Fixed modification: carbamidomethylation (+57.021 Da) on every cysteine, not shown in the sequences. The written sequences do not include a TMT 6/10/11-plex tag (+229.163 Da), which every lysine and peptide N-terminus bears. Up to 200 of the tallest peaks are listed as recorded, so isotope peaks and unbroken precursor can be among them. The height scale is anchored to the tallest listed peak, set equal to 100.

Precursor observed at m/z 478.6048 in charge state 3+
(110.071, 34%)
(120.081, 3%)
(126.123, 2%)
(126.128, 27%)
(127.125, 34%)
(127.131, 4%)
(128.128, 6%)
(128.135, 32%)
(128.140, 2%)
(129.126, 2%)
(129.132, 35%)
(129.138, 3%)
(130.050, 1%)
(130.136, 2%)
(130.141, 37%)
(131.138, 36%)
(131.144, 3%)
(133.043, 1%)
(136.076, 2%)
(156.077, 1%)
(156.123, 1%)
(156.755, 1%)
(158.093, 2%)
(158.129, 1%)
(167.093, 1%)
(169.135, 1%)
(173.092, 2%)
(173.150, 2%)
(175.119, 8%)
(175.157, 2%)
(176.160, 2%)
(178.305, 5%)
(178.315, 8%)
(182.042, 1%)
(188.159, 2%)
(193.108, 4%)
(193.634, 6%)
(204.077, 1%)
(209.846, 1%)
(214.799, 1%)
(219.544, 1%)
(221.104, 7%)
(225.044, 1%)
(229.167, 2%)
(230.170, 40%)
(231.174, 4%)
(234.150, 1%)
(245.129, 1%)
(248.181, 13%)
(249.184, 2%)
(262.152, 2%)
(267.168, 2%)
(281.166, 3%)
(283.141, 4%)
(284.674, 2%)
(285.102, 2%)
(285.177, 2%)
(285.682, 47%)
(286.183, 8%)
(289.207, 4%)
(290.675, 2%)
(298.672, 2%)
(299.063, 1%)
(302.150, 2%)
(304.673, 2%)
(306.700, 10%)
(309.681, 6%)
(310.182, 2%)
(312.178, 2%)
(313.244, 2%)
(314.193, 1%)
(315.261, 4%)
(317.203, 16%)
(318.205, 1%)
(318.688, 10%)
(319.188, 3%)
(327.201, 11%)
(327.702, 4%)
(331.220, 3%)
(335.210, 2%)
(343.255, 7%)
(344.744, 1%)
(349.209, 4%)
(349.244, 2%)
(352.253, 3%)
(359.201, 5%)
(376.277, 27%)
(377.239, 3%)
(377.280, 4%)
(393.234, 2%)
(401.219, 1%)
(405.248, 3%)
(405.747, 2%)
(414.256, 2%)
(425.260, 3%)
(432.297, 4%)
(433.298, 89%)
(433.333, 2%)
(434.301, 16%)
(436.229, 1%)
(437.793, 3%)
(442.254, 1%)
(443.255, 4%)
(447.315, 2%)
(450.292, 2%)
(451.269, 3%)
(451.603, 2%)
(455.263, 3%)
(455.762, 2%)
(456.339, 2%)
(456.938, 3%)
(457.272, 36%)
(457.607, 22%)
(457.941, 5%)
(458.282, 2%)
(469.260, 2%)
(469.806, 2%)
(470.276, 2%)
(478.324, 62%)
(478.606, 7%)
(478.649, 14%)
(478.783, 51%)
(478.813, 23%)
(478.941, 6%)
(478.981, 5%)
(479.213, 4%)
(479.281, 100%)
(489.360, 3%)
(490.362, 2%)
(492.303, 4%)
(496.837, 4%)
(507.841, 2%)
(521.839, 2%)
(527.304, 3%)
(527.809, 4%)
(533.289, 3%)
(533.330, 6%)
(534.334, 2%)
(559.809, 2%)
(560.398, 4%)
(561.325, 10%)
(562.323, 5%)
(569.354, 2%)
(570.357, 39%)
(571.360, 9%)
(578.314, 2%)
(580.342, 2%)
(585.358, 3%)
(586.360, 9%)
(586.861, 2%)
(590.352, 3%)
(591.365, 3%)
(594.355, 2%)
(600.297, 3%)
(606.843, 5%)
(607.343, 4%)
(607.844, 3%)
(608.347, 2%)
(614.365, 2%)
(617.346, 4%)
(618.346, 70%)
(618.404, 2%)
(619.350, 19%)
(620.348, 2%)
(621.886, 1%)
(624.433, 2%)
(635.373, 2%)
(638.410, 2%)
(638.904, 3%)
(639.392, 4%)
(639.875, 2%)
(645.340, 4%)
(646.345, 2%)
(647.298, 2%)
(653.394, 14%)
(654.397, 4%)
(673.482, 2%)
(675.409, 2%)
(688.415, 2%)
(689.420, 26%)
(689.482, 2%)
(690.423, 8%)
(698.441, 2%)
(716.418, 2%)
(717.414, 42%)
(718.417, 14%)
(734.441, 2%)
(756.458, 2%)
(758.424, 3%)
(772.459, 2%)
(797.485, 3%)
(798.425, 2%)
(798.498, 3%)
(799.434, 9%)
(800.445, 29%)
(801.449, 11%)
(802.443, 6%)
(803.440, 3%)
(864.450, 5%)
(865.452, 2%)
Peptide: SPFGVM(ox)HGK
Est. probability: 99%
Modified residues: oxidation on M6
Monoisotopic mass: 1432.7903 Da
Precursor error: +1.6 ppm
Share of listed intensity explained: 57%
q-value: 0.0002
Observed mass: 1432.793 Da
Order taken from the database: none
Ions assigned: y2 at 433.298, b4 at 618.346, y3 2+ at 285.682, b5 at 717.414, cleaved tag at 230.170, y3 at 570.357, tag reporter at 130.141, prec-CH4SO 3+ at 457.272, tag reporter at 131.138, tag reporter at 129.132, tag reporter at 127.125, immonium H at 110.071, tag reporter at 128.135, tag reporter at 126.128, y1 at 376.277, a5 at 689.420, prec-CH4SO 3+ isotope at 457.607, b4 isotope at 619.350, y2 isotope at 434.301, b1 at 317.203, y4-CH4SO at 653.394, b5 isotope at 718.417, y4-CH4SO 2+ at 327.201, b3 at 561.325, y3 isotope at 571.360, y5-NH3 at 799.434, y3 2+ isotope at 286.183, a5 isotope at 690.423, prec 3+ at 478.606, a3 at 533.330, tag reporter at 128.128, b6 at 864.450, prec-CH4SO 3+ 2nd isotope at 457.941, y4 2+ at 359.201, b3 isotope at 562.323, y1 isotope at 377.280, cleaved tag isotope at 231.174, y4-CH4SO 2+ isotope at 327.702, tag reporter at 127.131, a1 at 289.207, y4-CH4SO isotope at 654.397, a4 at 590.352, tag reporter at 129.138, immonium F at 120.081, tag reporter at 131.144, tag reporter at 130.136, a3 isotope at 534.334, internal-PFG at 302.150, b6 isotope at 865.452, tag reporter at 126.123, internal-M(ox)H at 285.102, b4 2nd isotope at 620.348, tag reporter at 128.140, b2 at 414.256, tag reporter at 129.126, internal-PFGV at 401.219, internal-PF at 245.129, b1 isotope at 318.205

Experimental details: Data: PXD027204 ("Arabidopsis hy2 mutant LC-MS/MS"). The sample originates from Arabidopsis thaliana. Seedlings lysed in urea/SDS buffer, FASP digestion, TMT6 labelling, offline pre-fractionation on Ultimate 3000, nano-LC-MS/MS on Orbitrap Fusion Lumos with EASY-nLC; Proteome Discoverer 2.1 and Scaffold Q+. Experimental condition: strain: Col-4; material: seedlings; genotype: wild type; medium: half-strength Murashige and Skoog, 1% sucrose, agar; fraction: 5. Enzyme used for proteolysis: trypsin. Spectra were acquired by HCD fragmentation; the instrument was Orbitrap Fusion Lumos.